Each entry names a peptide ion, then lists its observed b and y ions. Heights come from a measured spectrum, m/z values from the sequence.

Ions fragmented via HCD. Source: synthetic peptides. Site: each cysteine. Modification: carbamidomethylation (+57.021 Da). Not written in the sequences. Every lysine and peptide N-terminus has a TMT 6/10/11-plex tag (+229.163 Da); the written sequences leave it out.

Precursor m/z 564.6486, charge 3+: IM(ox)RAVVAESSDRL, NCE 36
288.203(1.00) "y2"
777.374(0.59) "y7"
577.294(0.53) "y5"
706.337(0.29) "y6"
702.871(0.27) "b11 2+"
876.442(0.26) "y8"
558.326(0.21) "b8 2+"
323.699(0.20) "b3 2+"
132.102(0.17) "y1"
601.842(0.14) "b9 2+"
343.254(0.12) "b1"
1046.548(0.12) "y10"
408.752(0.09) "b5 2+"
493.805(0.08) "b7 2+"
975.511(0.08) "y9"
359.218(0.06) "b4 2+"
458.286(0.06) "b6 2+"
645.358(0.06) "b10 2+"
403.230(0.05) "y3"

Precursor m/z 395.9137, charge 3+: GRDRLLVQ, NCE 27
147.076(1.00) "y1"
520.332(0.81) "b7 2+"
470.798(0.60) "b6 2+"
279.664(0.38) "b3 2+"
628.414(0.19) "y5"
357.714(0.17) "b4 2+"
246.145(0.13) "y2"
222.150(0.08) "b2 2+"
414.256(0.08) "b5 2+"
743.441(0.04) "y6"
287.192(0.02) "b1"
372.224(0.02) "y6 2+"

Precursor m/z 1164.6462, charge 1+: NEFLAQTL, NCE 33
620.324(1.00) "b3"
733.408(0.94) "b4"
804.445(0.71) "b5"
473.256(0.70) "b2"
932.504(0.54) "b6"
344.213(0.23) "b1"
1033.552(0.14) "b7"

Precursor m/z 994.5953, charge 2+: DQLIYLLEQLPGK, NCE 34
530.350(1.00) "y3"
699.424(0.35) "b4"
975.571(0.24) "b6"
586.340(0.23) "b3"
862.487(0.23) "b5"
643.434(0.18) "y4"
900.535(0.15) "y6"
1013.619(0.13) "y7"
345.197(0.12) "b1"
473.256(0.12) "b2"
1088.655(0.12) "b7"
771.493(0.11) "y5"
1289.767(0.09) "y9"
1345.756(0.09) "b9"
1217.698(0.08) "b8"
1458.841(0.08) "b10"
376.276(0.07) "y1"
1126.703(0.07) "y8"
1402.851(0.03) "y10"
433.297(0.02) "y2"

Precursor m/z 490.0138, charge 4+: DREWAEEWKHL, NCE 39
563.631(1.00) "b9 3+"
573.275(1.00) "b7 2+"
508.754(0.52) "b6 2+"
269.161(0.49) "y2"
251.153(0.32) "b2 2+"
666.315(0.23) "b8 2+"
345.197(0.18) "b1"
444.232(0.17) "b5 2+"
1145.542(0.15) "b7"
315.674(0.12) "b3 2+"
626.419(0.10) "y3"
132.102(0.09) "y1"
408.714(0.07) "b4 2+"
571.314(0.07) "y7 2+"
609.318(0.06) "b10 3+"
1016.500(0.05) "b6"
313.713(0.04) "y3 2+"
535.795(0.04) "y6 2+"
406.753(0.03) "y4 2+"
501.298(0.02) "b2"
844.943(0.02) "b9 2+"
1331.622(0.02) "b8"

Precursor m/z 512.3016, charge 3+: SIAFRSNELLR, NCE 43
175.119(1.00) "y1"
501.323(0.61) "b3"
430.286(0.50) "b2"
567.809(0.43) "b8 2+"
317.202(0.33) "b1"
401.287(0.21) "y3"
731.405(0.21) "y6"
503.288(0.16) "b7 2+"
288.203(0.12) "y2"
648.392(0.11) "b4"
644.373(0.09) "y5"
624.351(0.08) "b9 2+"
530.330(0.07) "y4"
402.750(0.06) "b5 2+"
680.893(0.06) "b10 2+"
553.309(0.04) "y9 2+"
446.266(0.02) "b6 2+"
609.851(0.02) "y10 2+"
517.791(0.01) "y8 2+"
1134.610(0.01) "b8"

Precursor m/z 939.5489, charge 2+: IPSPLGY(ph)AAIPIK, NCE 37
586.413(1.00) "y3"
343.254(0.62) "b1"
376.276(0.32) "y1"
527.339(0.12) "b3"
699.497(0.09) "y4"
737.476(0.04) "b5"
770.534(0.04) "y5"
841.571(0.04) "y6"
1179.601(0.04) "b9"
1292.685(0.04) "b10"
440.307(0.03) "b2"
489.360(0.03) "y2"
1141.622(0.03) "y8"
1535.844(0.03) "y12"
676.383(0.02) "y10 2+"
794.497(0.02) "b6"
1108.564(0.02) "b8"
1351.759(0.02) "y10"
768.425(0.01) "y12 2+"
1037.527(0.01) "b7"

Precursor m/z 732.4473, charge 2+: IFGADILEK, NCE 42
343.254(1.00) "b1"
733.408(0.83) "b5"
376.276(0.75) "y1"
505.318(0.36) "y2"
618.402(0.34) "y3"
490.323(0.26) "b2"
846.513(0.26) "y5"
731.486(0.24) "y4"
547.344(0.20) "b3"
1121.640(0.15) "y8"
974.572(0.11) "y7"
959.576(0.09) "b7"
1088.619(0.07) "b8"
917.551(0.04) "y6"